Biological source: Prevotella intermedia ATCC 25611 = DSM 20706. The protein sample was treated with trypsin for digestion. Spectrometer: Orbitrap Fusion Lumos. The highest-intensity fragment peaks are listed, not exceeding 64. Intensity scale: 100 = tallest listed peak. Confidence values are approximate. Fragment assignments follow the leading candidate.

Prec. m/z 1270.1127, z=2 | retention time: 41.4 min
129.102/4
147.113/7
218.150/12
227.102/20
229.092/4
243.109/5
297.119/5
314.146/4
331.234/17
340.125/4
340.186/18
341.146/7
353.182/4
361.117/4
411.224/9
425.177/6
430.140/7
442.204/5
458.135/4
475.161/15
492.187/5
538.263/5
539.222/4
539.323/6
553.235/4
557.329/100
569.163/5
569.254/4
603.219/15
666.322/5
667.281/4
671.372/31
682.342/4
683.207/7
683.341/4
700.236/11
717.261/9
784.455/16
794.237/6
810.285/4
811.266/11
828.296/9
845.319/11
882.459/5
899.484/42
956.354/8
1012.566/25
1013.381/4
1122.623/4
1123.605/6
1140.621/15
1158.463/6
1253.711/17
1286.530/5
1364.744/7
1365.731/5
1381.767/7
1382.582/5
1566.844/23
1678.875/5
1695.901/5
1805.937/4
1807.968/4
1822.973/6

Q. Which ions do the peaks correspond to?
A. 147.113: y1 +K; 218.150: y2 +A; 331.234: y3 +I; 557.329: y5 +PE; 671.372: y6 +N; 784.455: y7 +L; 899.484: y8 +D; 1012.566: y9 +I; 1140.621: y10 +Q; 1253.711: y11 +L; 1381.767: y12 +Q; 1566.844: y14 +GQ; 1822.973: y16 +QQ; 361.117: b3 +MDN; 475.161: b4 +N; 603.219: b5 +Q; 717.261: b6 +N; 845.319: b7 +Q; 1158.463: b10 +QGQ; 129.102: y1-H2O; 539.323: y5-H2O; 882.459: y8-NH3; 1122.623: y10-H2O; 1123.605: y10-NH3; 1364.744: y12-NH3; 1805.937: y16-NH3; 458.135: b4-NH3; 700.236: b6-NH3; 828.296: b7-NH3; 956.354: b8-NH3; 1013.381: b9-NH3; 1382.582: b12-NH3; 227.102: int(PE); 229.092: int(NN); 243.109: int(NQ); 314.146: int(QQG); 340.186: int(PEI); 341.146: int(NPE); 411.224: int(PEIA); 442.204: int(QQGQ)

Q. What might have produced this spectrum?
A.
#1 MDNNQNQQGQQLQIDLNPEIAK - 99%